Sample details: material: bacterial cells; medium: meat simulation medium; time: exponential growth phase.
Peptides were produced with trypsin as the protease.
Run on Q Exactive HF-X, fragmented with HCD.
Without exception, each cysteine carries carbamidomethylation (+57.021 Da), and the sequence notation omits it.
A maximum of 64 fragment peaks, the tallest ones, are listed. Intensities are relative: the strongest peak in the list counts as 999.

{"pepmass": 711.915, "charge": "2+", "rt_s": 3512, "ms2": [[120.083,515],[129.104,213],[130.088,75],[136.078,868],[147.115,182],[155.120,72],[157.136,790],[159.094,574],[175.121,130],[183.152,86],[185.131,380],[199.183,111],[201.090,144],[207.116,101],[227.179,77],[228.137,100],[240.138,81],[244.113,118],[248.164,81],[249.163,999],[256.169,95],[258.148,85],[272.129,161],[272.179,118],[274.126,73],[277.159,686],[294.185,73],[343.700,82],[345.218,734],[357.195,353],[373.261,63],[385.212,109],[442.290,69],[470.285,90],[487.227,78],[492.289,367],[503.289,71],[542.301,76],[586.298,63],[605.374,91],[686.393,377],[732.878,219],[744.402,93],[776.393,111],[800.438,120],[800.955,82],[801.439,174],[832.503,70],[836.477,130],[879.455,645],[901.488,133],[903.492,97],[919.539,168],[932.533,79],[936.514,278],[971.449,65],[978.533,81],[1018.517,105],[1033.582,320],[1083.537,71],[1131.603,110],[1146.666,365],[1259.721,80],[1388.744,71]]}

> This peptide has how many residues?
Length: 12 residues.

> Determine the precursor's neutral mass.
(m/z − 1.00728) × 2 = 1421.815 Da.

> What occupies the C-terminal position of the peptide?
Lysine (K).

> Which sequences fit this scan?
- YLLNSNLLFPTK [99%]

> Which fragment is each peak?
147.115 -> y1 +K | 248.164 -> y2 +T | 345.218 -> y3 +P | 492.289 -> y4 +F | 605.374 -> y5 +L | 832.503 -> y7 +NL | 919.539 -> y8 +S | 1033.582 -> y9 +N | 1146.666 -> y10 +L | 277.159 -> b2 +YL | 129.104 -> y1-H2O | 130.088 -> y1-NH3 | 800.438 -> b7-H2O | 249.163 -> a2 | 199.183 -> int. LL-CO | 227.179 -> int. LL | 228.137 -> int. LN | 120.083 -> immonium F | 136.078 -> immonium Y
Another precursor seems to contribute: YADDKVMFLFTNPTDVVR [z=3] - 175.121 -> y1 | 373.261 -> y3 | 686.393 -> y6 | 901.488 -> y8 | 1083.537 -> b9